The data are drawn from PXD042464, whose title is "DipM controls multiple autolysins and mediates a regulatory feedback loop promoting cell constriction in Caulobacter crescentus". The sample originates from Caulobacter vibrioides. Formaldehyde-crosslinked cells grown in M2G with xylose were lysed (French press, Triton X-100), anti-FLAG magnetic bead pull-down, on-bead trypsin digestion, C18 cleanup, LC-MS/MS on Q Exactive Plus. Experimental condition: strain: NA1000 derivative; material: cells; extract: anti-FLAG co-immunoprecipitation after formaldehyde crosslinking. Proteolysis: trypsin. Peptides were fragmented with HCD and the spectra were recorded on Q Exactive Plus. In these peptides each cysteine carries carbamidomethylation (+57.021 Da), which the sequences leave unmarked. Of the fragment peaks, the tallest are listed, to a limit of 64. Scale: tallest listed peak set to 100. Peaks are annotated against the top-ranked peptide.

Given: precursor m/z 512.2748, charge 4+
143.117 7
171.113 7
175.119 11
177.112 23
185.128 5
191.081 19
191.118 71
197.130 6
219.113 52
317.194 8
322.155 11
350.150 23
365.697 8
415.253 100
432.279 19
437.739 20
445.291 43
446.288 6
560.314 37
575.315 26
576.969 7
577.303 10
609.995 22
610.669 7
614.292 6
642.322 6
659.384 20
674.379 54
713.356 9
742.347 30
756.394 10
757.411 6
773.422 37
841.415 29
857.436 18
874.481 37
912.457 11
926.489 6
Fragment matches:
175.119  y1
317.194  y3
445.291  y4
560.314  y5
659.384  y6
773.422  y7
874.481  y8
437.739  y8++
576.969  y16+++
609.995  y17+++
219.113  b2
577.303  b16+++
756.394  y7-NH3
857.436  y8-NH3
191.118  a2
143.117  AV-CO internal
171.113  AV internal
Peptide call: FAVGDRVDAQITNVDKAAR - 0.99
PTMs: none | Chemical formula: C87H144N28O29 | Calculated mass: 2045.0654 Da | Error: +2.3 ppm | Intensity explained: 50% | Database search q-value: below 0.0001 | Species: Caulobacter vibrioides | Residues whose order the peaks leave open: F1-A2, G4-I11